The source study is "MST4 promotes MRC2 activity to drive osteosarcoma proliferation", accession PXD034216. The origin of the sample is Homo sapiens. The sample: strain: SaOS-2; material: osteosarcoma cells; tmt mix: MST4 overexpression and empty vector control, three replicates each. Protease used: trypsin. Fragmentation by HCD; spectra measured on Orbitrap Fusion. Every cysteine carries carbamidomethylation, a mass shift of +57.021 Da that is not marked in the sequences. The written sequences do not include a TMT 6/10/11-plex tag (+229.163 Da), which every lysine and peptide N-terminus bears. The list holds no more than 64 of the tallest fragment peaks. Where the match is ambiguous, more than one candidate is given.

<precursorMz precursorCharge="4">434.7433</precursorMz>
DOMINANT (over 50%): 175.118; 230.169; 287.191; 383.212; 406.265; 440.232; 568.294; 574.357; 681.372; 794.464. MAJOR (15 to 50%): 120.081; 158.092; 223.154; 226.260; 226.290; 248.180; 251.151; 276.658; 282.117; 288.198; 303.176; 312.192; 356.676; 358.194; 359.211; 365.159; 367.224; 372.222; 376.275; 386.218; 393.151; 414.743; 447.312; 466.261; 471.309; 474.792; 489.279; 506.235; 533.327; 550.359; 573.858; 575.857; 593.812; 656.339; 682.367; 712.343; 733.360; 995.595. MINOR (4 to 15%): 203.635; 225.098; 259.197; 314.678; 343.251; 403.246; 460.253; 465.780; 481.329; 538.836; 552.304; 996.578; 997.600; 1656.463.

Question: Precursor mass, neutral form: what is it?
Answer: 1734.944 Da, which is the difference m/z − 1.00728 multiplied by 4.

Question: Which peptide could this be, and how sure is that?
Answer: GFVQGSHLIQHQR, secure, 99%

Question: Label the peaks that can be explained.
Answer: 406.265 (a2+) | 175.118 (y1+) | 287.191 (b1+) | 230.169 (intact tag) | 681.372 (y5+) | 794.464 (y6+) | 440.232 (y3+) | 568.294 (y4+) | 533.327 (b3+) | 120.081 (immonium F) | 593.812 (y10-NH3++) | 466.261 (y7++) | 158.092 (y1-NH3+) | 303.176 (y2+) | 282.117 (GSH internal) | 259.197 (a1+)

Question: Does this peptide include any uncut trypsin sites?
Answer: Zero.

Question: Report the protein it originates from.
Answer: Zinc finger protein 7 (ZNF7, P17097), residues 477 to 489.